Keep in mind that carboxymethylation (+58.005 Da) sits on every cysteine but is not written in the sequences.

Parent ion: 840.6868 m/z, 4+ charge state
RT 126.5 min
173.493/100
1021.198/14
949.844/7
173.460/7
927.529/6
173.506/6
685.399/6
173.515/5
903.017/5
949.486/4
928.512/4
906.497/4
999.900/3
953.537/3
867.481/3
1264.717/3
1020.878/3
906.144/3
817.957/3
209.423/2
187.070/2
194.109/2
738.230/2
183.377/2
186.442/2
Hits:
  EGISQEALHTQM[Oxidation]LTAVQEISHLIEPLASAAR	0.90
Elemental formula: C144H239N41O49S
Precursor error: -0.3 ppm
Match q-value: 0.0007
Explained peaks: y9 927.529, y7 685.399, y17^2 903.017, y18^2 953.537, y16^2 867.481, y12 1264.717, y28^3 1020.878, y25^3 906.144, y15^2 817.957, b2 187.070

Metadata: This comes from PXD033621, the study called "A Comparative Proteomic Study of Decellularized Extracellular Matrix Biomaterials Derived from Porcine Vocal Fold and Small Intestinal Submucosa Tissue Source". Species: Sus scrofa. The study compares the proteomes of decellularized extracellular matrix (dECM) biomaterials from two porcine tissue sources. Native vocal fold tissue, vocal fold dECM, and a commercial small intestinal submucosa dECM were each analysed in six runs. Sample details: material: small intestinal submucosa; treatment: decellularized (commercial). Cleaved with trypsin. The measurements were made on Orbitrap Fusion.